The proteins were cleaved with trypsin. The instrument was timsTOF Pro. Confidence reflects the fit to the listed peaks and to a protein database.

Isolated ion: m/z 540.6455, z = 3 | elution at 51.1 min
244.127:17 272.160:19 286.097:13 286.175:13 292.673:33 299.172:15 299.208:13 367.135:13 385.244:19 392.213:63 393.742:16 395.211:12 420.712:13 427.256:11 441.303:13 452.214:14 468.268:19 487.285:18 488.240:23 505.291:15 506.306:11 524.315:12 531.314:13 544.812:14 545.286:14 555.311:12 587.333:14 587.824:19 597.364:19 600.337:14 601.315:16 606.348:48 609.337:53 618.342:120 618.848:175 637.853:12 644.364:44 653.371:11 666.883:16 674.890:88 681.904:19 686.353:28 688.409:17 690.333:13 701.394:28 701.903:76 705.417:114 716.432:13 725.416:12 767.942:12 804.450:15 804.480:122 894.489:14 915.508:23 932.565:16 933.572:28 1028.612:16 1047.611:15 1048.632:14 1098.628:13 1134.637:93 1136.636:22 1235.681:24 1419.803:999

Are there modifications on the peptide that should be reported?
Negative.

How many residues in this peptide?
A total of 16 residues.

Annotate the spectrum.
392.213 y4
505.291 y5 +L
606.348 y6 +T
705.417 y7 +V
804.480 y8 +V
932.565 y9 +K
1047.611 y10 +D
524.315 y10++
1134.637 y11 +S
1235.681 y12 +T
618.342 y12++
674.890 y13++ +L
1419.803 y14 +A
272.160 b3 +SIA
385.244 b4 +L
915.508 b9
487.285 y5-H2O
393.742 y8-H2O++
609.337 y12-H2O++
701.394 y14-H2O++
701.903 y14-NH3++
555.311 b6-H2O
244.127 DK internal
286.175 ALT internal
618.848 y12++ iso1

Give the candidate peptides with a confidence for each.
SIALTSDKVVTLSGTK (99%)

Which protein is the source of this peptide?
Uncharacterized conserved protein (SAMN05444388_11022, A0A1M5SJA8), residues 240 to 255.